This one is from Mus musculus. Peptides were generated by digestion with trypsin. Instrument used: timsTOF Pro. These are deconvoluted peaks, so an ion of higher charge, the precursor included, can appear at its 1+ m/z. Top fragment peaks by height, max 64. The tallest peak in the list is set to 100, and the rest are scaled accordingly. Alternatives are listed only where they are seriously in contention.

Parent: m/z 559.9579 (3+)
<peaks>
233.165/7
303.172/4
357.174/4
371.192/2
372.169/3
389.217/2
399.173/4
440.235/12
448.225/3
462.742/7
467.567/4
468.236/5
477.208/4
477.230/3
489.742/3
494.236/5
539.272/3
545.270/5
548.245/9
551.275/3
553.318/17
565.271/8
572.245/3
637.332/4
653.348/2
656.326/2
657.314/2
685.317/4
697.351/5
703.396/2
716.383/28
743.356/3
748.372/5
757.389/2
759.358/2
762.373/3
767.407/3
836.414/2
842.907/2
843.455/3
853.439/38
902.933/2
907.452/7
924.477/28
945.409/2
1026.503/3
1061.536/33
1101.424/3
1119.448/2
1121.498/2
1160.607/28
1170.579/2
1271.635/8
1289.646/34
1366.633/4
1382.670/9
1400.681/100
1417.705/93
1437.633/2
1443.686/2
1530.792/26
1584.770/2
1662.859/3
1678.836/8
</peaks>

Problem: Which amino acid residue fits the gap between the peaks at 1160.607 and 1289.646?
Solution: Between the peaks lies a gap of 129.039, matching glutamate (E), for which the residue mass is 129.043.

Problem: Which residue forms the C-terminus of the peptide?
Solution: It is arginine (R).

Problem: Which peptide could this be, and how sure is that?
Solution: {"FIQEVHAHYLHQR": 0.99}

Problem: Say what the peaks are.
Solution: 233.165 a2, 357.174 int(QEV), 371.192 int(IQE), 389.217 b3, 440.235 y3, 462.742 y7^2, 494.236 int(QEVH), 553.318 y4, 716.383 y5, 757.389 y12-NH3^2, 836.414 y6-NH3, 853.439 y6, 907.452 y7-NH3, 924.477 y7, 1061.536 y8, 1160.607 y9, 1271.635 y10-H2O, 1289.646 y10, 1400.681 y11-NH3, 1417.705 y11, 1530.792 y12

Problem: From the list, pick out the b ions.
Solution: b3.

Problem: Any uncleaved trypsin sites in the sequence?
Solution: None were missed.